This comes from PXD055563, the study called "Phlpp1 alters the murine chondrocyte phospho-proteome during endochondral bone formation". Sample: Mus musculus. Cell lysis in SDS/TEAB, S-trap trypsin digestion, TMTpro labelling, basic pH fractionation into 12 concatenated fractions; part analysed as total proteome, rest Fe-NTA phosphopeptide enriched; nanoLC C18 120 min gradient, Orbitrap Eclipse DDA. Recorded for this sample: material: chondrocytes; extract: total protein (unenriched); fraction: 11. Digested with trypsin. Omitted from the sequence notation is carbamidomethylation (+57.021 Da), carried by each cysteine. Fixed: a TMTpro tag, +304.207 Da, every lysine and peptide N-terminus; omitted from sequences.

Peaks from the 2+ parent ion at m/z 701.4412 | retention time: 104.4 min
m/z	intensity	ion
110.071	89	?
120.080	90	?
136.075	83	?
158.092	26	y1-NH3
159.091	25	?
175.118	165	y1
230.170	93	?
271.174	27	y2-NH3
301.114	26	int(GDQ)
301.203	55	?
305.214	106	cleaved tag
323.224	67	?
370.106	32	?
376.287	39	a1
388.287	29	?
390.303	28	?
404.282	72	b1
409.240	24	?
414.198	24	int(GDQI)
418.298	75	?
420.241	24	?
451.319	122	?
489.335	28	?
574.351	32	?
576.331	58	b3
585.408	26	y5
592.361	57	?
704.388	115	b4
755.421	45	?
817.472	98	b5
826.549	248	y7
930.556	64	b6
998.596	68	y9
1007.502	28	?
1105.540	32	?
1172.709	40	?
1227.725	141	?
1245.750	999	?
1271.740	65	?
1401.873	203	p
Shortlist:
1. VGDQILLAIR: secure, 99%
Mods: only the fixed ones
Formula: C57[13C]7H113N15[15N]2O17
Explained intensity: 37%
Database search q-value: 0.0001
From protein: Large ribosomal subunit protein uL14m (Mrpl14, Q9D1I6)
Species: Mus musculus
Precursor neutral mass: 1400.868 Da